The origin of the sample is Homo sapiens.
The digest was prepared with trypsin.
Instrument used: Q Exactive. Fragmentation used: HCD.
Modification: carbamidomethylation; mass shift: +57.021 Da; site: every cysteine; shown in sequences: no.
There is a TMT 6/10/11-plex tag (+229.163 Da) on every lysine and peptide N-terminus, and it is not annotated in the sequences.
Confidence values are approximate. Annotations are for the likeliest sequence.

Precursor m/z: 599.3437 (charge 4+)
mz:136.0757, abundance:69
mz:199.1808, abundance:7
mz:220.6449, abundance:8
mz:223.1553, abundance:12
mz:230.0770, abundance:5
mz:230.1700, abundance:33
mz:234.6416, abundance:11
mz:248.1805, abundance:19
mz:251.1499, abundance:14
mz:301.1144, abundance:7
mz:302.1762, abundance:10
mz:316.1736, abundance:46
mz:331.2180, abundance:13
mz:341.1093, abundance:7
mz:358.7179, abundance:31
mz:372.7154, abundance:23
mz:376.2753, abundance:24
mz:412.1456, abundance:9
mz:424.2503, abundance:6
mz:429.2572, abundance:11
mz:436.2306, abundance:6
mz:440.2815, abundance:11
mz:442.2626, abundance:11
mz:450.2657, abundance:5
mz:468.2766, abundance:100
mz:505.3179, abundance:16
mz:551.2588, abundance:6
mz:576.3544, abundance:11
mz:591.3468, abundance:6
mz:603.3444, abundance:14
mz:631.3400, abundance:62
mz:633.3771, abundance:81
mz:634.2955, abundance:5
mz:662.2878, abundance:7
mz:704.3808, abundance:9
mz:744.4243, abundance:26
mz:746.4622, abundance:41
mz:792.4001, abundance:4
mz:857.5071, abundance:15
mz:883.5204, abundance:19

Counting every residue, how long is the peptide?
It has 18 residues.

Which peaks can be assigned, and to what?
376.28: y1 +K | 505.32: y2 +E | 576.35: y3 +A | 633.38: y4 +G | 746.46: y5 +I | 883.52: y6 +H | 442.26: y6++ | 591.35: y10++ | 331.22: b1 +T | 468.28: b2 +H | 234.64: b2++ | 631.34: b3 +Y | 316.17: b3++ | 744.42: b4 +I | 372.72: b4++ | 857.51: b5 +L | 429.26: b5++ | 704.38: y12-NH3++ | 450.27: b2-H2O | 440.28: a2 | 603.34: a3 | 223.16: internal LH-CO | 230.08: internal DGG | 251.15: internal LH | 301.11: internal QDG | 136.08: Imm-Y | 230.17: whole tag

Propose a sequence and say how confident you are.
#1 THYILIQDGGALHIGAEK (confidence 99%)